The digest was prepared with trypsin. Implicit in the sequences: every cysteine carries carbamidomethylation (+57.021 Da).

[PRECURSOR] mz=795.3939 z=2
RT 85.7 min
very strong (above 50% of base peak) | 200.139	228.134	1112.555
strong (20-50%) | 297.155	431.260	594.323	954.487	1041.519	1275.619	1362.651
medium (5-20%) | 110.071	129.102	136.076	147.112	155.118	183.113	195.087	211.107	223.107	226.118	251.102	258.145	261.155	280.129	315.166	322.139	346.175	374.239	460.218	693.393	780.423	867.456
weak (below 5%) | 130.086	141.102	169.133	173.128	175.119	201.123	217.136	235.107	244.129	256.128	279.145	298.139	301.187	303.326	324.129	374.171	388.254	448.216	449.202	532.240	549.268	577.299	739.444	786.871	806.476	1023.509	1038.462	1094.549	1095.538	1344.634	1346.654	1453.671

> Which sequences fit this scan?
{"NLSYASSSSVYGLNK": "very strong, 99%"}

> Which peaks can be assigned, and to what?
y1-H2O 129.102
y1-NH3 130.086
immonium Y 136.076
y1 147.112
internal LS-CO 173.128
internal LS-H2O 183.113
a2 200.139
internal LS 201.123
b2-NH3 211.107
internal SY-CO 223.107
b2 228.134
internal YA 235.107
y2-NH3 244.129
internal SY 251.102
y2 261.155
b3-H2O 297.155
b3-NH3 298.139
b3 315.166
internal SYA 322.139
y3 374.239
y4 431.260
internal YGLN 448.216
b4-H2O 460.218
b5-NH3 532.240
b5 549.268
y5-NH3 577.299
y5 594.323
y6 693.393
y7 780.423
y8 867.456
y9 954.487
y10-H2O 1023.509
y10 1041.519
y11-H2O 1094.549
y11-NH3 1095.538
y11 1112.555
y12 1275.619
y13-H2O 1344.634
y13 1362.651